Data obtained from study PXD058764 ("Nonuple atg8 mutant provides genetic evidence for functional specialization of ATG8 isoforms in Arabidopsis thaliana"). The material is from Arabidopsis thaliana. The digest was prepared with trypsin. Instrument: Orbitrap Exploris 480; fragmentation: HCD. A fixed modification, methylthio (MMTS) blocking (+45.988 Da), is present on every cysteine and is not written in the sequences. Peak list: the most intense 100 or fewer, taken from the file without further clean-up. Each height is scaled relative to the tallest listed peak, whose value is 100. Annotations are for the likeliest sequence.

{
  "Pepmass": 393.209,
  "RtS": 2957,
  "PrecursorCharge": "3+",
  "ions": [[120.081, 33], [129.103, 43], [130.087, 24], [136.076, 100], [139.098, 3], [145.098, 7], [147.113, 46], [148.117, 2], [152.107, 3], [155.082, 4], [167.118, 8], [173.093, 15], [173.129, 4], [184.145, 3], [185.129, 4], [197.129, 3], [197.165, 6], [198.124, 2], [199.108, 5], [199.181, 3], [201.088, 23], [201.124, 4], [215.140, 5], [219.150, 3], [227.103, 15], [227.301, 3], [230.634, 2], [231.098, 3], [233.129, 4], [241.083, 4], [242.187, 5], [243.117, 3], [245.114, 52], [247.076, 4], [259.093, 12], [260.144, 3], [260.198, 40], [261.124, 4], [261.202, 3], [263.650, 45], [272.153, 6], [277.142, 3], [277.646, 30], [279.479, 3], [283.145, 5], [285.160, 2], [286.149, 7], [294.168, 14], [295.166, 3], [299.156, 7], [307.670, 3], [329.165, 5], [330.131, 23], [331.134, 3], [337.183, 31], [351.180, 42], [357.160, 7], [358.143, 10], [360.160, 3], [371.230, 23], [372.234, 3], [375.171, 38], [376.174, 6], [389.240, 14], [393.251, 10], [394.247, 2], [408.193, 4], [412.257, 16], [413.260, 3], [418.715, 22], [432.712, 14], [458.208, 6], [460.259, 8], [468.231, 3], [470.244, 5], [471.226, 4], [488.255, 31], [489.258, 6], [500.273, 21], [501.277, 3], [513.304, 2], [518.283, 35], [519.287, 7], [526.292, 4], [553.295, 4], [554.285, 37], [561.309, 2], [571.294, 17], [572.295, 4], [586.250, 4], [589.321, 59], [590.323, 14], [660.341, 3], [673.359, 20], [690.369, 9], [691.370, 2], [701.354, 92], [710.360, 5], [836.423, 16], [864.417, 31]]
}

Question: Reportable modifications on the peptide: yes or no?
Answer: No reportable modification.

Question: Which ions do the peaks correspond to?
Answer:
ion	m/z
y_1	147.113
y_2	260.198
y_3	389.240
y_4	518.283
y_5	589.321
y_5++	295.166
y_6	690.369
b_2	260.144
b_3	375.171
b_4	488.255
b_6	660.341
y_1-H2O	129.103
y_1-NH3	130.087
y_2-H2O	242.187
y_3-H2O	371.230
y_4-H2O	500.273
b_2-NH3	243.117
b_3-H2O	357.160
b_3-NH3	358.143
b_4-H2O	470.244
b_4-NH3	471.226
b_5-H2O	571.294
b_5-H2O++	286.149
a_4	460.259
internal-AEE	330.131
internal-MDL	360.160
y_1 M+1	148.117
y_2 M+1	261.202
internal-AEE M+1	331.134
y_3-H2O M+1	372.234
b_3 M+1	376.174
b_4 M+1	489.258
y_4-H2O M+1	501.277
y_4 M+1	519.287
b_5-H2O M+1	572.295
y_5 M+1	590.323
y_6 M+1	691.370

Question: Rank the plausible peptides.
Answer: KMDLTAEELK
Match confidence: secure
Also possible: none